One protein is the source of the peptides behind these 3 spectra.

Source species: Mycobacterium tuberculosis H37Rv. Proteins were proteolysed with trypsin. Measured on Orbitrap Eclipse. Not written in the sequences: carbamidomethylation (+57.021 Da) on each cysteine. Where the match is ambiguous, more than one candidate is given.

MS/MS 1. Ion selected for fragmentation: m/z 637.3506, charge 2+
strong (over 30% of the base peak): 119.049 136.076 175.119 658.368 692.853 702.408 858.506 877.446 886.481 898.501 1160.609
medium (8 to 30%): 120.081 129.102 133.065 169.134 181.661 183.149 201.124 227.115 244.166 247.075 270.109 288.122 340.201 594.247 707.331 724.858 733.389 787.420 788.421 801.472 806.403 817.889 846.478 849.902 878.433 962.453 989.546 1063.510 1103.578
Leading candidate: IGGGMGVATIIER
Confidence in the match: very high, 99%
Next best: none
Peak identities: {"175.12": "y1", "702.41": "y6", "858.51": "y8", "989.55": "y9", "1103.58": "y11", "1160.61": "y12"}

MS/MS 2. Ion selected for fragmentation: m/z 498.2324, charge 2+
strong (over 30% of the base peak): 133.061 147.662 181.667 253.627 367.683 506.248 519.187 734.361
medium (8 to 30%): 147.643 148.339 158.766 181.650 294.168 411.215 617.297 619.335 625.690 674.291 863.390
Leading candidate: RHPDLDEN
Confidence in the match: very high, 99%
Next best: none
Peak identities: {"133.06": "y1", "294.17": "b2", "506.25": "b4", "253.63": "b4++", "619.34": "b5", "734.36": "b6", "367.68": "b6++"}

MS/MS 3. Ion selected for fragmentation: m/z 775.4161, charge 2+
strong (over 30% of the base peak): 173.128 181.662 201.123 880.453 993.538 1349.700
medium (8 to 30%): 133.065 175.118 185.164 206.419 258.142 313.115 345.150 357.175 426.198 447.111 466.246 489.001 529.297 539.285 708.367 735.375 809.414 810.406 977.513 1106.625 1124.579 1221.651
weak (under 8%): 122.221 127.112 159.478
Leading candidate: SIGADLIATIEGFSR
Confidence in the match: very high, 99%
Next best: none
Peak identities: {"175.12": "y1", "466.25": "y4", "708.37": "y6", "809.41": "y7", "880.45": "y8", "993.54": "y9", "1106.63": "y10", "1221.65": "y11", "1349.70": "y13", "201.12": "b2", "258.14": "b3", "426.20": "b5-H2O", "539.29": "b6-H2O", "173.13": "a2", "357.18": "int. IGAD"}

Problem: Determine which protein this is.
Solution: Putative acyltransferase Rv0859 (fadA, O53871).

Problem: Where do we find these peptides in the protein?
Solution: RHPDLDEN (42-49), SIGADLIATIEGFSR (150-164), IGGGMGVATIIER (390-402).

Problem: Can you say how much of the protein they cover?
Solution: 36/403 residues (9%).